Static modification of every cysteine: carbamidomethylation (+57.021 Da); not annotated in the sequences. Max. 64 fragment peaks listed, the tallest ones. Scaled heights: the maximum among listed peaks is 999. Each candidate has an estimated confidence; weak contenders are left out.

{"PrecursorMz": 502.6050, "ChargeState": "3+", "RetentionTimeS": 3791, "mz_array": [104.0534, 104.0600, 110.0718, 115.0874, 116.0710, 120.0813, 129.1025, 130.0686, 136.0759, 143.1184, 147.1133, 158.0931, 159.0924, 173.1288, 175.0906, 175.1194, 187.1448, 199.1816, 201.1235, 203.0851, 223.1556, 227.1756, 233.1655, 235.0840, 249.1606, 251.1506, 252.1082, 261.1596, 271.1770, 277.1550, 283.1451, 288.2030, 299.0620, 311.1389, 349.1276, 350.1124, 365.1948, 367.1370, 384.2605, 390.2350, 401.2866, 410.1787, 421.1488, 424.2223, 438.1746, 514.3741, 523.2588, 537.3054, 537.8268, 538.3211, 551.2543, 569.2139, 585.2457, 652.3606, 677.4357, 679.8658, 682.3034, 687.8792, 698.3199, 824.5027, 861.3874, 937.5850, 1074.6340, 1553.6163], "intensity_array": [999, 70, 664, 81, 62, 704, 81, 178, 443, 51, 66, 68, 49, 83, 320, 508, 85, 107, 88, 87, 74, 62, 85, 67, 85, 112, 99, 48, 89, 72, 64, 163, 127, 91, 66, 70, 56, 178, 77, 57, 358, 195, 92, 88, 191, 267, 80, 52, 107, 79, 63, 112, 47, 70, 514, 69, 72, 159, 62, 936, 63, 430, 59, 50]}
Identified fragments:
m/z 175.12: y1+ +R
m/z 288.20: y2+ +I
m/z 401.29: y3+ +L
m/z 514.37: y4+ +I
m/z 677.44: y5+ +Y
m/z 824.50: y6+ +F
m/z 937.59: y7+ +L
m/z 537.83: y8++ +H
m/z 652.36: y10++ +DN
m/z 687.88: y11++ +A
m/z 203.09: b2+ +MA
m/z 569.21: b5+ +DNH
m/z 682.30: b6+ +L
m/z 158.09: y1-NH3+
m/z 271.18: y2-NH3+
m/z 384.26: y3-NH3+
m/z 175.09: a2+
m/z 199.18: IL-CO internal
m/z 223.16: HL-CO internal
m/z 227.18: IL internal
m/z 233.17: LF-CO internal
m/z 249.16: YI-CO internal
m/z 251.15: HL internal
m/z 252.11: NH internal
m/z 261.16: LF internal
m/z 277.16: YI internal
m/z 283.15: FY-CO internal
m/z 311.14: FY internal
m/z 365.19: NHL internal
m/z 367.14: DNH internal
m/z 424.22: LFY internal
m/z 438.17: ADNH internal
m/z 537.31: LFYI internal
m/z 104.05: imm. M
m/z 110.07: imm. H
m/z 120.08: imm. F
m/z 136.08: imm. Y
Ranking:
- MADNHLFYILIR (confident)
Mods: none
Molecular formula: C70H108N18O17S
Calculated monoisotopic mass: 1504.7861 Da
Share of listed intensity explained: 80%
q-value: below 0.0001
Residues whose order the peaks leave open: D3-N4

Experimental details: Apparently 1 µg total protein injected on a Q Exactive with a 12 cm column at room temperature; acetic acid may have been used in extraction. Proteolysis: trypsin. Fragmentation mode: HCD.